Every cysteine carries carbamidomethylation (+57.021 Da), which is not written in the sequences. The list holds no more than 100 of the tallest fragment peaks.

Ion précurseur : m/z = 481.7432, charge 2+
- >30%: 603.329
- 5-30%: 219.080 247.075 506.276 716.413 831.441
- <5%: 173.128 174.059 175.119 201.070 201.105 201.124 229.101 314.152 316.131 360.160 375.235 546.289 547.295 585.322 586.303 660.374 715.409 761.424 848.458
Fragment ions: 175.119 y1 | 375.235 y3 | 506.276 y4 | 603.329 y5 | 716.413 y6 | 831.441 y7 | 247.075 b2 | 360.160 b3 | 585.322 y5-H2O | 586.303 y5-NH3 | 219.080 a2 | 173.128 SL-CO internal | 201.105 PM-CO internal | 201.124 SL internal | 229.101 PM internal | 316.131 PMS internal
Best hit: MDIPMSLR, probability 99%
Modified residues: none
Molecular formula: C40H71N11O12S2
Intensity explained: 91%
Species: Trichoplusia ni
Order not shown by the fragments: S6-L7

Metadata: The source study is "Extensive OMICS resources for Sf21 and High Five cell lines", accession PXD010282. The study covers Spodoptera frugiperda and Trichoplusia ni. Sample details: strain: High Five; material: cells; extract: tryptic peptides, high pH reversed-phase prefractionated; method: MaxQuant Andromeda peak list, HCD FTMS. The digesting enzyme was trypsin. The software merged each recognised isotope cluster into one peak at charge 1.